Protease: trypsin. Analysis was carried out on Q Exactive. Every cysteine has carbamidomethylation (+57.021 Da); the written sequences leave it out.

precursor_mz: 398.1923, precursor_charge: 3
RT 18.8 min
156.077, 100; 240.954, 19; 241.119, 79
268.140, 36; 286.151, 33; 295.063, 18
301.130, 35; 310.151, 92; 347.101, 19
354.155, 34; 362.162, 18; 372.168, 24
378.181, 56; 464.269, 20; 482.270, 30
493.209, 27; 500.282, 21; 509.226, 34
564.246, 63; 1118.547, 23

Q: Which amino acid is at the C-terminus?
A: The residue is lysine (K).

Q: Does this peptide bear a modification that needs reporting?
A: None.

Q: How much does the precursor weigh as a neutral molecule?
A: Computed: 1191.555 Da. Method: (m/z − 1.00728) × 3.

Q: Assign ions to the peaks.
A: 378.181 -> y3, 493.209 -> y4, 564.246 -> y5, 286.151 -> b2, 500.282 -> b4, 268.140 -> b2-H2O, 482.270 -> b4-H2O, 347.101 -> internal-ADC

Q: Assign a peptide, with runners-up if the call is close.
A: ERITEADCAK
Probability correct: 0.99